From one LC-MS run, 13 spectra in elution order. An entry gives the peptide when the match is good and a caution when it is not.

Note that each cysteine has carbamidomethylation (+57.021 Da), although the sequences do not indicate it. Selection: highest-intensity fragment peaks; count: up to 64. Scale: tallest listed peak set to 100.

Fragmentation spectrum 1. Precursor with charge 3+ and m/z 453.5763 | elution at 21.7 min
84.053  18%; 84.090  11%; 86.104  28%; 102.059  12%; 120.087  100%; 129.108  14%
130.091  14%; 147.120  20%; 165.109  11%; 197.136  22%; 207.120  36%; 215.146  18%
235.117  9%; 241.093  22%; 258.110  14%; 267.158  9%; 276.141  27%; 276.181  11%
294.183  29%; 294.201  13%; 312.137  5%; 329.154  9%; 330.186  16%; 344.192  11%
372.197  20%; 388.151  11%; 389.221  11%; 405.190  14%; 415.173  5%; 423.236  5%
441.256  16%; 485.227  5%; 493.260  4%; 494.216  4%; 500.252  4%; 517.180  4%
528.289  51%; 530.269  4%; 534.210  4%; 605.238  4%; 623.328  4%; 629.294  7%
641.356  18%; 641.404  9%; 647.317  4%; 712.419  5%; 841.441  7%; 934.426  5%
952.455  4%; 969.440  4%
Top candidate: EIFQEALSFFK
Certainty: almost certain, 99%
Intensity explained: 35%
Cleavages seen: 7 of 10
Measured neutral mass: 1357.707 Da
Peak annotations: 102.059 is a1+, 130.091 is y1-NH3+, 147.120 is y1+, 215.146 is a2+, 294.183 is y2+, 329.154 is int QEA, 372.197 is b3-H2O+, 389.221 is int IFQ, 441.256 is y3+, 500.252 is b4-H2O+, 528.289 is y4+, 629.294 is b5-H2O+, 641.356 is y5+, 647.317 is b5+, 712.419 is y6+, 841.441 is y7+, 952.455 is y8-NH3+

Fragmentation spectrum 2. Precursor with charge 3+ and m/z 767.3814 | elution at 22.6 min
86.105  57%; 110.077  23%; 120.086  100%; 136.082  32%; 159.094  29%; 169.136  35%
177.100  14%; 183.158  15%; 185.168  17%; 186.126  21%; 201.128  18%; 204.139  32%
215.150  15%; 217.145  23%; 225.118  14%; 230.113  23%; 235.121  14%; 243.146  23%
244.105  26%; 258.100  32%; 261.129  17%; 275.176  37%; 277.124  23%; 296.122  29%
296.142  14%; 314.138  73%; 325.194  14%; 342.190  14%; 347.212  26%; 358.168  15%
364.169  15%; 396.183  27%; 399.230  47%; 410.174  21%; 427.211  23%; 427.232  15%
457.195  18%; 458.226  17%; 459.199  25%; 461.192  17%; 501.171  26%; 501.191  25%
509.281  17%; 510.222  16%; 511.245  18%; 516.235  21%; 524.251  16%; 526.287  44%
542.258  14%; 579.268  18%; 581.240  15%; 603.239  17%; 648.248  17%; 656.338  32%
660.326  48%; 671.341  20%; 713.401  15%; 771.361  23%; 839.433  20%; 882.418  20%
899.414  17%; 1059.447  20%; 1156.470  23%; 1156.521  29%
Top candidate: LMPTDIVLGGFPCQDFSFAGK
Certainty: almost certain, 99%
Intensity explained: 19%
Cleavages seen: 10 of 20
Measured neutral mass: 2299.122 Da
Peak annotations: 186.126 is y2-H2O+, 204.139 is y2+, 217.145 is a2+, 275.176 is y3+, 342.190 is b3+, 509.281 is y5+, 656.338 is y6+, 671.341 is b6+, 771.361 is y7+, 882.418 is y8-NH3+, 899.414 is y8+, 1059.447 is y9+, 1156.521 is y10+

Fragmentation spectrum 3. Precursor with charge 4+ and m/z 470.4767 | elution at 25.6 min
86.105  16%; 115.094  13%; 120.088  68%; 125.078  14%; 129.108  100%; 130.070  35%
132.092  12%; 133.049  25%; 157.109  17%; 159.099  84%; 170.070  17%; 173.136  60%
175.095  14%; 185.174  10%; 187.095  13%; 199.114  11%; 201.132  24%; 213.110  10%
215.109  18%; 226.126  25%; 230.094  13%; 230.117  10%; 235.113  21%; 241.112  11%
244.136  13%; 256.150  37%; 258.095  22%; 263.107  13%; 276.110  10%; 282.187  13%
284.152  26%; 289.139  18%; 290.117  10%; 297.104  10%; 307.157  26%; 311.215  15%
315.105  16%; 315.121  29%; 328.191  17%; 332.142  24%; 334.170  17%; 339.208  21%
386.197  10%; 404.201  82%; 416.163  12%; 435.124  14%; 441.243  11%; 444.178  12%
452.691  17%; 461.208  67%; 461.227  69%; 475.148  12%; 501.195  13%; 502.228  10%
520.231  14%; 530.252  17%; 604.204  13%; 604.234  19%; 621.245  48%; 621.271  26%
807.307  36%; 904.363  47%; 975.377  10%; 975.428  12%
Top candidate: GVSLVDFWAPWCGPCK
Certainty: highly likely, 90%
Intensity explained: 30%
Cleavages seen: 7 of 15
Protein: Thioredoxin (trxA, A0A293UZF4)
Measured neutral mass: 1877.878 Da
Peak annotations: 226.126 is b3-H2O+, 244.136 is b3+, 289.139 is y2-H2O+, 290.117 is y2-NH3+, 328.191 is int LVD, 339.208 is b4-H2O+, 404.201 is y3+, 444.178 is y4-NH3+, 452.691 is y7++, 461.227 is y4+, 475.148 is int CGPC, 501.195 is int PWCG, 604.234 is y5-NH3+, 621.245 is y5+, 807.307 is y6+, 904.363 is y7+, 975.428 is y8+

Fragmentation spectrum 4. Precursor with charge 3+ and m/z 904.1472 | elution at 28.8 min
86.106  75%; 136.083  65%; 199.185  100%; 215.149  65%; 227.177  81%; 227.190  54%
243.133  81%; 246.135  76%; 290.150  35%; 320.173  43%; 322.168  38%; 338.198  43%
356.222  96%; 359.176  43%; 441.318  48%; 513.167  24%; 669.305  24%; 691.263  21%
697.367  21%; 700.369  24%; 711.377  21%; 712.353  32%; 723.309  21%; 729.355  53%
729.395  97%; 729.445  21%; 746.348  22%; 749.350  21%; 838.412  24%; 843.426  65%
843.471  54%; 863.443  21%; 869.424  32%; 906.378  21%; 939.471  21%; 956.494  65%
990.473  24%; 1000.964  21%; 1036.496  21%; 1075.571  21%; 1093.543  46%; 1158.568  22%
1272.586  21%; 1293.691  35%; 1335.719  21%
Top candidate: LLELLKPFNFSDLSHLNPTQLDR
Certainty: highly likely, 90%
Intensity explained: 49%
Cleavages seen: 9 of 22
Protein: Glutamate--tRNA ligase (gltX, A0ABD7CBJ0)
Measured neutral mass: 2709.420 Da
Peak annotations: 199.185 is a2+, 227.177 is b2+, 243.133 is int LE, 290.150 is y2+, 338.198 is b3-H2O+, 356.222 is b3+, 359.176 is int PFN, 700.369 is b12-H2O++, 711.377 is y6-H2O+, 712.353 is y6-NH3+, 729.395 is y6+, 843.426 is y7+, 939.471 is y8-NH3+, 956.494 is y8+, 1000.964 is y17++, 1075.571 is y9-H2O+, 1093.543 is y9+, 1293.691 is y11+

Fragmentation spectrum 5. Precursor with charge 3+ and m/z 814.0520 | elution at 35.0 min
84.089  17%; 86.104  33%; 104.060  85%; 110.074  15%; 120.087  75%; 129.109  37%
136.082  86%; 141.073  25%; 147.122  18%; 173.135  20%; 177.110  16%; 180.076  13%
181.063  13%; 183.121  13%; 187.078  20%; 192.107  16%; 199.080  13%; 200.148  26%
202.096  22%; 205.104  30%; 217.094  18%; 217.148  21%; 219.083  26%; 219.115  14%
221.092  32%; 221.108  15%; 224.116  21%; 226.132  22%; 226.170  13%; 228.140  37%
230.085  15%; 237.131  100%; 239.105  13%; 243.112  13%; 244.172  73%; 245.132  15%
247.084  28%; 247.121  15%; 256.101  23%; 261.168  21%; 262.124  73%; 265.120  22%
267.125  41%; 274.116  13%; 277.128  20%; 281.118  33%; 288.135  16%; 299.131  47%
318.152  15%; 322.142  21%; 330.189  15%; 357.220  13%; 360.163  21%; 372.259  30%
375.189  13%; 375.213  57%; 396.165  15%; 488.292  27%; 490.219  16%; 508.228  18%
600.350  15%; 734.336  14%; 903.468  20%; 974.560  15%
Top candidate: ADMYTYGFGTDMLFNIIDKPK
Certainty: highly likely, 90%
Intensity explained: 10%
Cleavages seen: 6 of 20
Measured neutral mass: 2439.134 Da
Peak annotations: 187.078 is b2+, 244.172 is y2+, 357.220 is y6++, 372.259 is y3+, 600.350 is y5+, 974.560 is y8+

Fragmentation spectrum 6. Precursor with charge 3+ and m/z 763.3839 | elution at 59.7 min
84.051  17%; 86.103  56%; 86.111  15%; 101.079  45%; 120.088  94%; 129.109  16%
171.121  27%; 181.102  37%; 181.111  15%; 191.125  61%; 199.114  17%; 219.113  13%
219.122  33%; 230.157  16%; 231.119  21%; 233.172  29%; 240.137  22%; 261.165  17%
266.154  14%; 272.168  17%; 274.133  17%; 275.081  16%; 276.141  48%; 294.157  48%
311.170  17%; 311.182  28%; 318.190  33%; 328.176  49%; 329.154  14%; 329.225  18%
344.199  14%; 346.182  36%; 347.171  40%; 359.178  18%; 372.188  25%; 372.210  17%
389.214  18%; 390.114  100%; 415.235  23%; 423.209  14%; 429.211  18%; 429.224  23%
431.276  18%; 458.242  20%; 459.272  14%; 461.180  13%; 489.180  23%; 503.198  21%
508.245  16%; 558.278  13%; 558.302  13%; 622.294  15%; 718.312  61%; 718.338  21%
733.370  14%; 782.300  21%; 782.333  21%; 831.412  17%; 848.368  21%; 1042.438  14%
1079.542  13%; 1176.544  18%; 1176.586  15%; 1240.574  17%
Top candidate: AFQFLGLSALPTFICNDVM(ox)K
Certainty: highly likely, 90%
Intensity explained: 26%
Cleavages seen: 8 of 19
Measured neutral mass: 2287.130 Da
Peak annotations: 191.125 is a2+, 219.113 is b2+, 276.141 is y2-H2O+, 294.157 is y2+, 329.154 is b3-H2O+, 329.225 is y3-CH4SO+, 347.171 is b3+, 508.245 is y4+, 622.294 is y5+, 718.312 is y6-CH4SO+, 782.333 is y6+, 831.412 is y7-CH4SO+, 1042.438 is y8+, 1176.586 is y10-CH4SO+, 1240.574 is y10+

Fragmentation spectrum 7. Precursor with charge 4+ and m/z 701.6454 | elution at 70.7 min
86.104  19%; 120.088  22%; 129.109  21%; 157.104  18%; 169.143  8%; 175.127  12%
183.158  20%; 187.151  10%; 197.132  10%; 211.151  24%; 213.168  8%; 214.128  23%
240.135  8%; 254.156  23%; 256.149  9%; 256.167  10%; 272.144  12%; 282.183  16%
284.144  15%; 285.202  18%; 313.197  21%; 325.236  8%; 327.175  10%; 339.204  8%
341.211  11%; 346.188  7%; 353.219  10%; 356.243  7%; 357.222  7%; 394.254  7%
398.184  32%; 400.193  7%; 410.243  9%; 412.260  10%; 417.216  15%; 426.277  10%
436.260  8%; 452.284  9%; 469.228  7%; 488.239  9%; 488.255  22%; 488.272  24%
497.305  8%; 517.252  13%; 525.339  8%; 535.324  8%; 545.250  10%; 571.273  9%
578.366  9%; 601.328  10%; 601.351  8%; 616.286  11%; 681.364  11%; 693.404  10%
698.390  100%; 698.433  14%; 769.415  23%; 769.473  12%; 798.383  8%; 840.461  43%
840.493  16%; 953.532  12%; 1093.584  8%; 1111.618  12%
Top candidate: GVGVVIAPWNFPVGISVGTIAAPLAAGNR
Certainty: highly likely, 90%
Intensity explained: 50%
Cleavages seen: 13 of 28
Measured neutral mass: 2802.552 Da
Peak annotations: 157.104 is y1-H2O+, 240.135 is int AAP, 256.167 is int VGV, 272.144 is y2-NH3+, 282.183 is int IAP, 313.197 is b4+, 346.188 is y3+, 353.219 is int IAAP, 394.254 is b5-H2O+, 398.184 is int PWN, 400.193 is y4-NH3+, 410.243 is int PLAAG, 412.260 is b5+, 417.216 is y4+, 488.255 is y5+, 525.339 is b6+, 545.250 is int PWNF, 578.366 is b7-H2O+, 601.351 is y6+, 681.364 is y7-NH3+, 693.404 is b8+, 698.390 is y7+, 769.415 is y8+, 840.461 is y9+, 953.532 is y10+, 1093.584 is y12-H2O+, 1111.618 is y12+

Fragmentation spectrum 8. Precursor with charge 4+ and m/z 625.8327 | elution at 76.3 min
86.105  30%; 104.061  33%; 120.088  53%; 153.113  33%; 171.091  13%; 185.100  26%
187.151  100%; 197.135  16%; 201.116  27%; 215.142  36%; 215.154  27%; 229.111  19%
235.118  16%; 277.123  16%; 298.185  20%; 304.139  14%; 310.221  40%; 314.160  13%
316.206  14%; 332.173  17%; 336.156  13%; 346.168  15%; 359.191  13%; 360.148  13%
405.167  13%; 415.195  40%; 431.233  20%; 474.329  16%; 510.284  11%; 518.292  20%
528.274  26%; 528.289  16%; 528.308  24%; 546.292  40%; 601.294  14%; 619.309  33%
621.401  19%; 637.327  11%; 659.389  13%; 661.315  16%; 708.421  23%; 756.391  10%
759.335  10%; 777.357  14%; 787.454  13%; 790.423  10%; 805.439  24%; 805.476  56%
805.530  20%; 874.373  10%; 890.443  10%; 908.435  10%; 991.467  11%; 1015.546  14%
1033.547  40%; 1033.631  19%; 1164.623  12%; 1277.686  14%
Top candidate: TLTSSFESGVITLMPMPSFTLIK
Certainty: highly likely, 90%
Intensity explained: 39%
Cleavages seen: 10 of 22
Protein: Fumarate reductase iron-sulfur subunit (frdB, O06914)
Measured neutral mass: 2499.302 Da
Peak annotations: 187.151 is y3++, 197.135 is b2-H2O+, 215.142 is b2+, 298.185 is b3-H2O+, 336.156 is int SFT, 360.148 is int MPM, 474.329 is y4+, 546.292 is int PSFTL, 619.309 is b6-H2O+, 621.401 is y5+, 637.327 is b6+, 708.421 is y6+, 787.454 is y7-H2O+, 805.476 is y7+, 991.467 is b10-H2O+, 1015.546 is y9-H2O+, 1033.547 is y9+, 1164.623 is y10+, 1277.686 is y11+

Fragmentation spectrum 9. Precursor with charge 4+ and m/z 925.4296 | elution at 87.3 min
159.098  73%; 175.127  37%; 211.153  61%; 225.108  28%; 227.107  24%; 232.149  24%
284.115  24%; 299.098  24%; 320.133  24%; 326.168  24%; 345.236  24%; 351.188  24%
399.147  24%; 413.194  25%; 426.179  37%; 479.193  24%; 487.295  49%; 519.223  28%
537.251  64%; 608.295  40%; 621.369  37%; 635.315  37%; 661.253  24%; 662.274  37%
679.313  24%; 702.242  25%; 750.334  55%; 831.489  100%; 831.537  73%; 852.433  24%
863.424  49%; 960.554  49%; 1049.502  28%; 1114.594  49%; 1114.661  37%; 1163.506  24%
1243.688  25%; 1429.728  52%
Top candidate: DGLNHAAAIWNPEGDMGDVEIWEM(ox)AEPLLYLGR
Certainty: about even, 60%
Lower-ranked matches: DGLNHAAAIWNPEGDM(ox)GDVEIWEMAEPLLYLGR, less likely, 25%
The doubt is over which residue is modified.
Measured neutral mass: 3697.689 Da
Peak annotations under the best match: 232.149 is y2+, 345.236 is y3+, 399.147 is int PEGD, 487.295 is int PLLY, 519.223 is b5-H2O+, 537.251 is b5+, 608.295 is b6+, 621.369 is y5+, 662.274 is b7-NH3+, 679.313 is b7+, 750.334 is b8+, 831.489 is y7+, 863.424 is b9+, 960.554 is y8+, 1049.502 is b10+, 1429.728 is y12-CH4SO+

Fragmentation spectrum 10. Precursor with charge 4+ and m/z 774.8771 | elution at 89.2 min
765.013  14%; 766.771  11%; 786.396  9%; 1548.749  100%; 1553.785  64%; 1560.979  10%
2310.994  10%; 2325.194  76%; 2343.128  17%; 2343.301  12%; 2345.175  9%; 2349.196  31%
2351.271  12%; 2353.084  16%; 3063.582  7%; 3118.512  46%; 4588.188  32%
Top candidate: LLGASCLALYLVGCGNGGGGESPVEMSVNSK
Certainty: about even, 55%
Lower-ranked matches: ISETETSIFQENYM(ox)LFSRCKIELNK, less likely, 10%; anything else, less likely, 35%
Another sequence also explains some of the peaks.
Measured neutral mass: 3095.479 Da
Peak annotations under the best match: 786.396 is b8+, 1548.749 is b15+, 2310.994 is y23+

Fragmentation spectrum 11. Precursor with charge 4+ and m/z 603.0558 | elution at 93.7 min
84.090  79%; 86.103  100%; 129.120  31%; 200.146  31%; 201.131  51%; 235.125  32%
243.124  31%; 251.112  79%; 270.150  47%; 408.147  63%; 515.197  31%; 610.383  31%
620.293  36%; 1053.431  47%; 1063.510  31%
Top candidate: DYEIVLQVGDTLHDFDALFAK
Certainty: less likely, 30%
Lower-ranked matches: DYEIVLQVGDTLHDFDAIFAK, less likely, 30%; anything else, about even, 40%
These differ only by I and L, which have the same mass.
Measured neutral mass: 2408.194 Da
Peak annotations under the best match: 201.131 is y2-NH3+, 251.112 is a2+, 408.147 is b3+, 620.293 is b5+, 1063.510 is y9+

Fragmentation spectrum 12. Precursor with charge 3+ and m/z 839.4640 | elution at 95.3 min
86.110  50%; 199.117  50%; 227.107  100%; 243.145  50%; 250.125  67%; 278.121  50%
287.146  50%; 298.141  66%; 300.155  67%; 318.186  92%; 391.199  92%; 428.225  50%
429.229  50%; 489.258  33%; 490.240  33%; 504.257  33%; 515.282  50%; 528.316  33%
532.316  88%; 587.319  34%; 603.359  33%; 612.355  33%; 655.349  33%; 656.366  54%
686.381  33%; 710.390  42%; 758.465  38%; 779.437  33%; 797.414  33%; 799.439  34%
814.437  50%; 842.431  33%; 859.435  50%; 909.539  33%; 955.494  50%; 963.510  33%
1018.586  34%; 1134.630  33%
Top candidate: WLLNQGFLPEAIVNYLITIGNK
Certainty: highly likely, 90%
Intensity explained: 37%
Cleavages seen: 6 of 21
Protein: Glutamate--tRNA ligase (gltX, A0AAE7DTW0)
Measured neutral mass: 2515.370 Da
Peak annotations: 243.145 is y2-H2O+, 298.141 is int PEA, 318.186 is y3+, 391.199 is int NYL, 515.282 is y5-NH3+, 532.316 is y5+, 655.349 is b5+, 758.465 is y7+, 842.431 is b7-NH3+, 859.435 is b7+, 955.494 is b8-NH3+, 1134.630 is y10+

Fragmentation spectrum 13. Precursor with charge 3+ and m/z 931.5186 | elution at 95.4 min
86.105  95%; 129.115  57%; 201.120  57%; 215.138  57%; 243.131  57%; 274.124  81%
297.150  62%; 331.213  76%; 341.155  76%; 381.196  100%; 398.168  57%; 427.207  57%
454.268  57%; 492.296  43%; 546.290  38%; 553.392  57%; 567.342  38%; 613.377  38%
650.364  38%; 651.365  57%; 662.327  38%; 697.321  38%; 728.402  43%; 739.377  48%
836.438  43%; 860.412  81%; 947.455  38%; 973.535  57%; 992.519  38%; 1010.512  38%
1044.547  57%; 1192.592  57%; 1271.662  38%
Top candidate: LISWLGPQDLSVLVNIALNSITNPSK
Certainty: about even, 60%
Lower-ranked matches: anything else, about even, 40%
Measured neutral mass: 2791.534 Da
Peak annotations: 398.168 is int GPQD, 546.290 is y5+, 613.377 is b5+, 728.402 is y7-H2O+, 860.412 is y8+, 973.535 is y9+, 992.519 is b9-H2O+, 1010.512 is b9+, 1044.547 is y10+, 1192.592 is b11-H2O+, 1271.662 is y12+

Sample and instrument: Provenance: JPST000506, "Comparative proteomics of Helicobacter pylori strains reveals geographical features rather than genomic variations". Experimental condition: organism: Helicobacter pylori. The peptides come from proteins digested with trypsin.